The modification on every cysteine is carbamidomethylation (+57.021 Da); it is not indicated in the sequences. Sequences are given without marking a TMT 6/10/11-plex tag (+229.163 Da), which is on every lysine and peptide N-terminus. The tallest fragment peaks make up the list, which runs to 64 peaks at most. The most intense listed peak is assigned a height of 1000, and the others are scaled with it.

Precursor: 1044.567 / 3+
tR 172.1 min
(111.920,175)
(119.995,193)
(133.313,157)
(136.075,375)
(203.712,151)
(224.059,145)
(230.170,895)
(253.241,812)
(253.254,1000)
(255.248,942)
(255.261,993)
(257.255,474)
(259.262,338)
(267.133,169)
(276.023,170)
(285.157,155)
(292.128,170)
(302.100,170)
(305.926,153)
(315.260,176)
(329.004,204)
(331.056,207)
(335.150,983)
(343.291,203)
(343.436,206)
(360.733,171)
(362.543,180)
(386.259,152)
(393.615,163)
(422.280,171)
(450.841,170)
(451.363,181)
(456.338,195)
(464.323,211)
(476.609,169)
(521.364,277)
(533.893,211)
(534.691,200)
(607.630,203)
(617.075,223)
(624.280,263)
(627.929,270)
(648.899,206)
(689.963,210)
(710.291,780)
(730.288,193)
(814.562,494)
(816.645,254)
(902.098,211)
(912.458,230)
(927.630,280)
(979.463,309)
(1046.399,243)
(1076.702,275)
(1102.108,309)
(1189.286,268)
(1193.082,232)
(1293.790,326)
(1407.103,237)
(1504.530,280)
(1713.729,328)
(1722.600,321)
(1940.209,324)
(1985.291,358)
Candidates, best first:
1. KVQLLLTVETDYYQGVIPYDCR	90%
PTMs: only the fixed ones
Intensity explained: 23%
Protein match: ZP domain-containing protein (MGAL_10B089244, A0A8B6GJD2)
Residues the ladder does not order: K1-Q3, L5-T7, V8-Q14, G15-I17, P18-D20, C21-R22
Fragment matches:
(111.920,175) "?"
(119.995,193) "?"
(133.313,157) "?"
(136.075,375) "imm(Y)"
(203.712,151) "?"
(224.059,145) "?"
(230.170,895) "cleaved tag"
(253.241,812) "?"
(253.254,1000) "?"
(255.248,942) "?"
(255.261,993) "?"
(257.255,474) "?"
(259.262,338) "?"
(267.133,169) "?"
(276.023,170) "?"
(285.157,155) "?"
(292.128,170) "?"
(302.100,170) "?"
(305.926,153) "?"
(315.260,176) "?"
(329.004,204) "?"
(331.056,207) "?"
(335.150,983) "y2"
(343.291,203) "?"
(343.436,206) "?"
(360.733,171) "?"
(362.543,180) "?"
(386.259,152) "?"
(393.615,163) "?"
(422.280,171) "?"
(450.841,170) "?"
(451.363,181) "?"
(456.338,195) "?"
(464.323,211) "b4^2"
(476.609,169) "?"
(521.364,277) "?"
(533.893,211) "?"
(534.691,200) "?"
(607.630,203) "?"
(617.075,223) "?"
(624.280,263) "?"
(627.929,270) "b7^2"
(648.899,206) "?"
(689.963,210) "?"
(710.291,780) "y5"
(730.288,193) "?"
(814.562,494) "b3"
(816.645,254) "?"
(902.098,211) "?"
(912.458,230) "?"
(927.630,280) "b4"
(979.463,309) "y8"
(1046.399,243) "?"
(1076.702,275) "?"
(1102.108,309) "?"
(1189.286,268) "?"
(1193.082,232) "?"
(1293.790,326) "?"
(1407.103,237) "?"
(1504.530,280) "?"
(1713.729,328) "?"
(1722.600,321) "?"
(1940.209,324) "?"
(1985.291,358) "?"

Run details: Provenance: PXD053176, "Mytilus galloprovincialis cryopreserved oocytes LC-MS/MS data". The sample was sourced from Mytilus galloprovincialis. Recorded for this sample: material: oocytes; multiplexed conditions: seawater control, DMSO 1.5 M, ethylene glycol 1.5 M, each cryoprotectant with flash freezing or monitored slow freezing; fraction: 6. The enzyme used for digestion was trypsin. Instrument of acquisition: LTQ Orbitrap Elite.